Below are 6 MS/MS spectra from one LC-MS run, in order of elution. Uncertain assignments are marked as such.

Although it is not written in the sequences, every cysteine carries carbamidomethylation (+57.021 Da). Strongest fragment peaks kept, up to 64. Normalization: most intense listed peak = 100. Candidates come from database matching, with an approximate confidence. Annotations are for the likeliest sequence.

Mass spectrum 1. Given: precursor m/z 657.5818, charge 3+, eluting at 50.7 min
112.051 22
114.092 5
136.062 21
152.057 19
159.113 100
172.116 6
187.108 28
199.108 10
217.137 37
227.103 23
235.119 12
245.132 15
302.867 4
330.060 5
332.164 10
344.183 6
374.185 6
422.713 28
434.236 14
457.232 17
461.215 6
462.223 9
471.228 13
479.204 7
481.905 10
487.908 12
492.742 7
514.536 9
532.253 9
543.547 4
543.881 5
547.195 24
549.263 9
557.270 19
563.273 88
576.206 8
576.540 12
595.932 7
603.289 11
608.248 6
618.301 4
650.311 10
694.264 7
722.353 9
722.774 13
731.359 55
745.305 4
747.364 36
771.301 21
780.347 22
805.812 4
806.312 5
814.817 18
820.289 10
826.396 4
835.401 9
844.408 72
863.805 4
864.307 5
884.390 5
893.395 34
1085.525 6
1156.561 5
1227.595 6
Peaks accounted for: 479.20: y4+ | 608.25: y5+ +E | 745.31: y6+ +H | 820.29: y14++ | 547.20: y14+++ | 863.81: y15++ +S | 576.21: y15+++ | 245.13: b2+ +ML | 332.16: b3+ +S | 694.26: y12-H3PO4++ | 722.77: y13-H3PO4++ | 771.30: y14-H3PO4++ | 814.82: y15-H3PO4++ | 806.31: b15-H3PO4++ | 217.14: a2+ | 576.54: y15+++ isotope | 864.31: y15++ isotope
Top candidate: MLSPGS(+79.97)EEDEAHEGCSR
Probability correct: 98%

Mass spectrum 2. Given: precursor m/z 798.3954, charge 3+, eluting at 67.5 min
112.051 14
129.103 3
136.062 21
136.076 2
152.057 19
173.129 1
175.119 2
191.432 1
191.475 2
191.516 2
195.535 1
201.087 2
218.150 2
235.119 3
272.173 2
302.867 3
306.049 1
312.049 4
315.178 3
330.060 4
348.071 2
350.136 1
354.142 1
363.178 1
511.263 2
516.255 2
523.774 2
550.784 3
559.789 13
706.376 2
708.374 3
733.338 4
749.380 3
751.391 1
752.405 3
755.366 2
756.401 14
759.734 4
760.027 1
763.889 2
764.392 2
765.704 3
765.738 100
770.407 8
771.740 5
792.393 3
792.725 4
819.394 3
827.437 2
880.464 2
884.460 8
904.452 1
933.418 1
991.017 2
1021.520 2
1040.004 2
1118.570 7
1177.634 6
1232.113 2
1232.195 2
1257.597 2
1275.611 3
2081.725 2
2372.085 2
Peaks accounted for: 175.12: y1+ +R | 756.40: y8+ | 827.44: y9+ +A | 884.46: y10+ +G | 1021.52: y11+ +H | 511.26: y11++ | 1118.57: y12+ +P | 559.79: y12++ | 708.37: y15++ +PSL | 1040.00: y21++ | 315.18: b3+ +ASR | 1275.61: b12+ | 755.37: b14++ +PH | 819.39: b16++ +GA | 550.78: y12-H2O++ | 763.89: y16-NH3++ | 991.02: y21-H3PO4++ | 752.41: b8-H3PO4+ | 880.46: b9-H3PO4+ | 1177.63: b12-H3PO4+ | 1257.60: b12-H2O+ | 706.38: b14-H3PO4++ | 770.41: b16-H3PO4++ | 765.74: precursor-H3PO4+++ | 792.39: precursor-H2O+++ | 792.73: precursor-NH3+++ | 235.12: PH internal | 363.18: PHGA internal | 764.39: y16-NH3++ isotope
Top candidate: ASRPLSAS(+79.97)QPSLPHGAPGPAASTR
Probability correct: 50%
Runners-up: ASRPLS(+79.97)ASQPSLPHGAPGPAASTR - 40%

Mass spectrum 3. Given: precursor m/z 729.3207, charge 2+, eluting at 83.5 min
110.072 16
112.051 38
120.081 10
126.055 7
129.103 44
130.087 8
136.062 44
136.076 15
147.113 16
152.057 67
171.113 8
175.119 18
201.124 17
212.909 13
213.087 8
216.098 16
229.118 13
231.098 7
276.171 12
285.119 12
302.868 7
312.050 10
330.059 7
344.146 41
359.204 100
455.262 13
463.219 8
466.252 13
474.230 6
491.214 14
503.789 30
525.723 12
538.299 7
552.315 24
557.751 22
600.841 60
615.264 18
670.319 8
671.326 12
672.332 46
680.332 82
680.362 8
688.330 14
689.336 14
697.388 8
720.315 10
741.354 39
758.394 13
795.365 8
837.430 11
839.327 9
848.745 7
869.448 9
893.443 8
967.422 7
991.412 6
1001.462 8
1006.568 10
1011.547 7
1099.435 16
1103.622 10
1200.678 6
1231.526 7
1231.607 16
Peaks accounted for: 175.12: y1+ +R | 359.20: y3+ +PS | 474.23: y4+ +D | 672.33: y6+ +PT | 839.33: y7+ +S(+79.97) | 967.42: y8+ +K | 557.75: y9++ +F | 615.26: y10++ +D | 229.12: b2+ +DL | 344.15: b3+ +D | 491.21: b4+ +F | 1099.44: b9+ | 741.35: y7-H3PO4+ | 869.45: y8-H3PO4+ | 688.33: b6-H3PO4+ | 1001.46: b9-H3PO4+ | 201.12: a2+ | 463.22: a4+ | 680.33: precursor-H3PO4++ | 720.32: precursor-H2O++ | 213.09: DP internal | 276.17: FK internal | 120.08: F immonium
Top candidate: DLDFKS(+79.97)PTDPSR
Probability correct: 99%

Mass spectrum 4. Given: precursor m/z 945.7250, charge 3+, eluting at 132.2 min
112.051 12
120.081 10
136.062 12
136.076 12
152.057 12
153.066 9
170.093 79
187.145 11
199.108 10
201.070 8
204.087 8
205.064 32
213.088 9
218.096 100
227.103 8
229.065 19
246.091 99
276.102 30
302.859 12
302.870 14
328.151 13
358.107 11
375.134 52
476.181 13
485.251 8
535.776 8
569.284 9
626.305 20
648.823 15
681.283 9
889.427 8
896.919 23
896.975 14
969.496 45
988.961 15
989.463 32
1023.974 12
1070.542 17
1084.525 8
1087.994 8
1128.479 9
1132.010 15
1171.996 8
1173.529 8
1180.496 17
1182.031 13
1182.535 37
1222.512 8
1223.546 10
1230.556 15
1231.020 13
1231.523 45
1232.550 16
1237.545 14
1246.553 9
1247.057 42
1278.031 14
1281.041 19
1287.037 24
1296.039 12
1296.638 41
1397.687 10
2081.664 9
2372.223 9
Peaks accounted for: 569.28: y4+ | 626.31: y5+ +G | 969.50: y8+ +PFV | 485.25: y8++ | 1070.54: y9+ +T | 535.78: y9++ | 1296.64: y11+ +PE | 648.82: y11++ | 1397.69: y12+ +T | 988.96: y17++ | 1180.50: y20++ +SES(+79.97) | 1231.02: y21++ +T | 246.09: b2+ +NM | 375.13: b3+ +E | 476.18: b4+ +T | 1087.99: y19-H3PO4++ | 1182.03: y21-H3PO4++ | 1222.51: y21-NH3++ | 1246.55: y22-H3PO4++ | 1287.04: y22-NH3++ | 229.07: b2-NH3+ | 358.11: b3-NH3+ | 218.10: a2+ | 199.11: TP internal | 227.10: PE internal | 328.15: ETP internal | 681.28: PESHET internal | 120.08: F immonium | 989.46: y17++ isotope
Top candidate: NMETSES(+79.97)PESHETPETPFVGHWNL
Probability correct: 90%

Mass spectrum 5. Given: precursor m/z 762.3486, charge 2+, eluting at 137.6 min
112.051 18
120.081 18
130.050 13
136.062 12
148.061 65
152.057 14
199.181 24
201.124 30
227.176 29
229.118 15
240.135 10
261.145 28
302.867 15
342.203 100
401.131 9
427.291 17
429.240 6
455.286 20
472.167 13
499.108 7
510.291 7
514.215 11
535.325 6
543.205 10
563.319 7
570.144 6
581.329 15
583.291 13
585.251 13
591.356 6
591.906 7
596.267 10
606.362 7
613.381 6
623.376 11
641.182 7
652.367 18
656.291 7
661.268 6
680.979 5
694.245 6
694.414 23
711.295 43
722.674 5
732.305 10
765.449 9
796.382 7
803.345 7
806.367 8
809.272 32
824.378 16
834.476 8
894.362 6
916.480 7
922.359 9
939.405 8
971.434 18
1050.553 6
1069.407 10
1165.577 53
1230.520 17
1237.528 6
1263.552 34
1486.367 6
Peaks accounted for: 148.06: y1+ +E | 261.15: y2+ +I | 1069.41: y10+ | 227.18: b2+ +LL | 342.20: b3+ +D | 455.29: b4+ +L | 623.38: b6+ +PA | 694.41: b7+ +A | 765.45: b8+ +A | 1263.55: b12+ | 130.05: y1-H2O+ | 661.27: y6-H3PO4+ | 732.31: y7-H3PO4+ | 803.35: y8-H3PO4+ | 971.43: y10-H3PO4+ | 834.48: b9-H2O+ | 1050.55: b11-H3PO4+ | 1165.58: b12-H3PO4+ | 199.18: a2+ | 427.29: a4+ | 201.12: LD-CO internal | 229.12: LD internal | 240.14: PAA internal | 499.11: SS(+79.97)ED internal
Top candidate: LLDLPAAASS(+79.97)EDIE
Probability correct: 55%
Runners-up: LLDLPAAAS(+79.97)SEDIE - 45%

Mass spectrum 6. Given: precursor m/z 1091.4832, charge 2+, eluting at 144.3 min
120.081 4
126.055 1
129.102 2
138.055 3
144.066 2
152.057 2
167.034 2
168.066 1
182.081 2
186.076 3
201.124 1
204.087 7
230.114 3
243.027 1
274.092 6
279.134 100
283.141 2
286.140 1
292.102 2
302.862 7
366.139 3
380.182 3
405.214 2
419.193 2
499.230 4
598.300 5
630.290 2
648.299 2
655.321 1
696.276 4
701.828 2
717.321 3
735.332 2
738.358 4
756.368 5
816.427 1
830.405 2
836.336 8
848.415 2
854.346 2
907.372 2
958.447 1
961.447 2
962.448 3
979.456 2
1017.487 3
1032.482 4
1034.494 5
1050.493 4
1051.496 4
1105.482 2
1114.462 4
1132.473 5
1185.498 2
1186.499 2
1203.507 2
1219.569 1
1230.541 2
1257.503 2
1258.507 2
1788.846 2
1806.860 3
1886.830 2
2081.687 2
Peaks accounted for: 182.08: y1+ +Y | 279.13: y2+ +P | 380.18: y3+ +T | 1132.47: y10+ | 1203.51: y11+ +A | 286.14: b3+ +LGD | 648.30: b7+ | 735.33: b8+ +S | 848.42: b9+ +I | 979.46: b10+ +M | 1050.49: b11+ +A | 419.19: y4-H2O+ | 1034.49: y10-H3PO4+ | 1114.46: y10-H2O+ | 1185.50: y11-H2O+ | 630.29: b7-H2O+ | 717.32: b8-H2O+ | 830.41: b9-H2O+ | 961.45: b10-H2O+ | 1032.48: b11-H2O+ | 201.12: SI internal | 283.14: PAN internal | 405.21: FVGT internal | 696.28: PANS(+79.97)FV internal | 120.08: F immonium | 1051.50: b11+ isotope | 1186.50: y11-H2O+ isotope
Top candidate: LGDFGSASIMAPANS(+79.97)FVGTPY
Probability correct: 85%

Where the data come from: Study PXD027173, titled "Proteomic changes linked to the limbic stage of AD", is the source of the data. Sample origin: Homo sapiens. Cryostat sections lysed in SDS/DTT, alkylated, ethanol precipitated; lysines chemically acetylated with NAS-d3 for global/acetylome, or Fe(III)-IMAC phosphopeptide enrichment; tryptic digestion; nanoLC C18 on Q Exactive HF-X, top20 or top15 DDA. Sample conditions: material: brain tissue, entorhinal cortex; clinical group: Alzheimer's disease (Braak stage III-IV); extract: Fe(III)-IMAC phosphopeptide enrichment. The protein sample was treated with trypsin for digestion. Fragmentation method: HCD.